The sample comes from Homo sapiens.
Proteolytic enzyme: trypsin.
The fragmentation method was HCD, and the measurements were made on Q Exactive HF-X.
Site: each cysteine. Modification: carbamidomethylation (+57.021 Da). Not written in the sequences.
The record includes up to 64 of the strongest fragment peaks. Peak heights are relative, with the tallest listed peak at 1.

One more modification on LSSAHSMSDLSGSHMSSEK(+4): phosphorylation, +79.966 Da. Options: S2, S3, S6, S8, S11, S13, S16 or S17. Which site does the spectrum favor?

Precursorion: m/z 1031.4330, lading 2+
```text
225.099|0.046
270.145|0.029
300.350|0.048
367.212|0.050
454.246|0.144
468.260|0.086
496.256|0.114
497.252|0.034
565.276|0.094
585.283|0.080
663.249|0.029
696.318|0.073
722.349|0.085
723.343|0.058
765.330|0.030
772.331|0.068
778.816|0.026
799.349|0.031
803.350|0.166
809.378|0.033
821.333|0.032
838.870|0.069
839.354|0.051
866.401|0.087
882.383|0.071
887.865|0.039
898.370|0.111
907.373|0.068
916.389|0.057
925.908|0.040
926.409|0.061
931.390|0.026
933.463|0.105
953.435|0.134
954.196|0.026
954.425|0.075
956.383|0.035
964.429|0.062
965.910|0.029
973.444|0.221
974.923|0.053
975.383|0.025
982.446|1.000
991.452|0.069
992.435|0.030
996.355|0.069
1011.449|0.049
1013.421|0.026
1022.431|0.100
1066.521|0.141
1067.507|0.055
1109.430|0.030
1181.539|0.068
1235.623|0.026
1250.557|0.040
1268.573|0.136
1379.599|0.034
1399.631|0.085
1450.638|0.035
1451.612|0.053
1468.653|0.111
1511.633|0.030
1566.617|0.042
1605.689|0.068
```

The modification lies on S6, hence LSSAHS(ph)MSDLSGSHMSSEK(+4). ion(s): b6 at 663.249, y12 at 1268.573 and y13 at 1399.631 | fits: S6 | does not fit: S8. b5 at 496.256, y16++ at 887.865 and y14 at 1566.617 will fit S6 but will not fit S3. Evidence: b5 at 496.256, y16++ at 887.865 and y14 at 1566.617. Fits S6. Does not fit S2.

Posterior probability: 0.99
Peak assignments: 982.446 parent-H3PO4++, 803.350 y15-H3PO4++, 454.246 y4, 1066.521 y10, 1268.573 y12, 953.435 y9, 496.256 b5, 898.370 b9-H3PO4, 1468.653 y14-H3PO4, 1022.431 parent-H2O++, 565.276 b6-H3PO4, 866.401 y8, 468.260 a5, 1399.631 y13, 722.349 y6, 585.283 y5, 696.318 b7-H3PO4, 882.383 y17-H3PO4++, 996.355 b9, 838.870 y16-H3PO4++, 907.373 b18-H3PO4++, 1181.539 y11, 1605.689 y15-H3PO4, 926.409 y18-H3PO4++ M+1, 367.212 y3, 1011.449 b10-H3PO4, 225.099 internal SH, 1566.617 y14, 1250.557 y12-H2O, 925.908 y18-H3PO4++, 887.865 y16++, 956.383 b18++, 1379.599 b14-H3PO4, 809.378 y7, 799.349 b16-H3PO4++, 1109.430 b10, 663.249 b6, 270.145 b3-H2O, 931.390 y17++